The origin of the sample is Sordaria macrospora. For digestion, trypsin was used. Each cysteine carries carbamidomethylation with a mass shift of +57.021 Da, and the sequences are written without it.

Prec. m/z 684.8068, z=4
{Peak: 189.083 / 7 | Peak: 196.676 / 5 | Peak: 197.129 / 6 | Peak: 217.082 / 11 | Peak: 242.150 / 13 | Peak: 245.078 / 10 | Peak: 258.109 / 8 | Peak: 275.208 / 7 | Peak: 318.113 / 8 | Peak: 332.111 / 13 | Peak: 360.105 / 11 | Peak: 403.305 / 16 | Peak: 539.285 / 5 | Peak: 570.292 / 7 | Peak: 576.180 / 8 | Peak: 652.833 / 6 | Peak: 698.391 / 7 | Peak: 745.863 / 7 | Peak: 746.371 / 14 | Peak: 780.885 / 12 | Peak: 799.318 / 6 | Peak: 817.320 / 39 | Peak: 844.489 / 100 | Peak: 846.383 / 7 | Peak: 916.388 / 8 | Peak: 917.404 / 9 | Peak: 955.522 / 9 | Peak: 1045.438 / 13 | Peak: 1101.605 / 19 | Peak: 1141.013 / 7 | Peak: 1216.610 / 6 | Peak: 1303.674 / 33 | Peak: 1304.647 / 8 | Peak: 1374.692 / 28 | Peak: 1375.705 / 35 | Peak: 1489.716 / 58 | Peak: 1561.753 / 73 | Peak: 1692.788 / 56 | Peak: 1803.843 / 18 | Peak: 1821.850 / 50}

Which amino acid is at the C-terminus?
K, that is, lysine.

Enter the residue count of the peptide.
Residues: 25.

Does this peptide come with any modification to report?
No reportable modification.

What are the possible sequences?
AAVSEDEDVEMADASDEQPQTDKKK
Confidence: 99%

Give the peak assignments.
int SE	217.082
b3	242.150
int ED	245.078
int EQ	258.109
y2	275.208
int MAD	318.113
int SED	332.111
int DED	360.105
y3	403.305
int PQTDK	570.292
y14^2	780.885
b8-H2O	799.318
b8	817.320
y7	844.489
y15^2	846.383
b9	916.388
y8-NH3	955.522
b10	1045.438
y9	1101.605
y10	1216.610
y11	1303.674
y12	1374.692
y12+i	1375.705
y13	1489.716

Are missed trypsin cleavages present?
2: after K23 and K24.